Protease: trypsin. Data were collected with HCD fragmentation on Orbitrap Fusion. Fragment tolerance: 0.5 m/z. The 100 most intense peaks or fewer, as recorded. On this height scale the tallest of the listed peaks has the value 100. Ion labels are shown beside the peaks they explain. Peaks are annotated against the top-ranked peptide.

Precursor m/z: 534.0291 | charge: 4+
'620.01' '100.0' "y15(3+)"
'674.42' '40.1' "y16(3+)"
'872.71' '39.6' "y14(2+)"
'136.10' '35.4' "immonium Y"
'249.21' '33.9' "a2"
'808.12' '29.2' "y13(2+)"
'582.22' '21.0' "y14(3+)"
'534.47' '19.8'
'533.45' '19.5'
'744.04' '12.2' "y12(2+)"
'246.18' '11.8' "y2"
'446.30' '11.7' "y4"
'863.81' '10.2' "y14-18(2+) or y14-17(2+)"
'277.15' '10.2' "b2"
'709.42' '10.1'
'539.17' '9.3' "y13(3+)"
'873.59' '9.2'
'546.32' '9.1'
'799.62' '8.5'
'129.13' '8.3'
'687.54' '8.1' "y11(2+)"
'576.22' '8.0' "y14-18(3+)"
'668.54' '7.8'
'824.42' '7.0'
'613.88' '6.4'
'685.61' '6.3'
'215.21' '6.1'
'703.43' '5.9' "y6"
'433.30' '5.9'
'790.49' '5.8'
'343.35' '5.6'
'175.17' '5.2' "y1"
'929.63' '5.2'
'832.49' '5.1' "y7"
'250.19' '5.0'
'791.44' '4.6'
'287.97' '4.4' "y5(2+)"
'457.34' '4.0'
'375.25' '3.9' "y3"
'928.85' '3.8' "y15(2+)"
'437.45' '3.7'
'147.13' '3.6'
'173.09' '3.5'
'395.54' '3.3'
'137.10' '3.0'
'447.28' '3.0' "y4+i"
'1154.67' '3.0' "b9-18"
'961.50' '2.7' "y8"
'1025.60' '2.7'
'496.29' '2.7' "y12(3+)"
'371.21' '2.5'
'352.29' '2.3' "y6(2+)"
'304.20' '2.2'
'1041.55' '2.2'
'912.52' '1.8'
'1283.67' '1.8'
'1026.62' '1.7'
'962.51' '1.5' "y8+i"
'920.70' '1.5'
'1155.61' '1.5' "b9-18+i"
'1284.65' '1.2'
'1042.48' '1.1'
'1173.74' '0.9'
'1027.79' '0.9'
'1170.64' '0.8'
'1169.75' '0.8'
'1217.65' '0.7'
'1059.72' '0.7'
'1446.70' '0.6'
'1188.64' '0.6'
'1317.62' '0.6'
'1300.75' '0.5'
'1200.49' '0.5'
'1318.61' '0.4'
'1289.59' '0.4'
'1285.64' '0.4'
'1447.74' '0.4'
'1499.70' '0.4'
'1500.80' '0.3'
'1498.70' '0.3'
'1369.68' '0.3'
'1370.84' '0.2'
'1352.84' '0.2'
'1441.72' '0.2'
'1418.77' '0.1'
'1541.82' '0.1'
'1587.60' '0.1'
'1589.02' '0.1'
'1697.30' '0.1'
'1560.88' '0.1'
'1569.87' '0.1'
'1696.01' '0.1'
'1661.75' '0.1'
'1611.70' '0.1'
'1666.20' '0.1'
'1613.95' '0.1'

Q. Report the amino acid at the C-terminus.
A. Arginine, symbol R.

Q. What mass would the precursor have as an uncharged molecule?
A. Subtract 1.00728 from the m/z and multiply the result by 4: 2132.087 Da.

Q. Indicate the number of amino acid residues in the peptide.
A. 17 residues.

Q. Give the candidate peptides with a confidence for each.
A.
  LYLEQLRQQEEEKAEAR | confident, 99%

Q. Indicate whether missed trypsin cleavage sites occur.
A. The enzyme failed to cut after R7 and K13, giving a count of 2.

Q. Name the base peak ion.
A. The ion observed at m/z 620.01 is y15(3+). It represents the last 15 residues (LEQLRQQEEEKAEAR), charge 3+.

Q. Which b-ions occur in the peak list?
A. b2.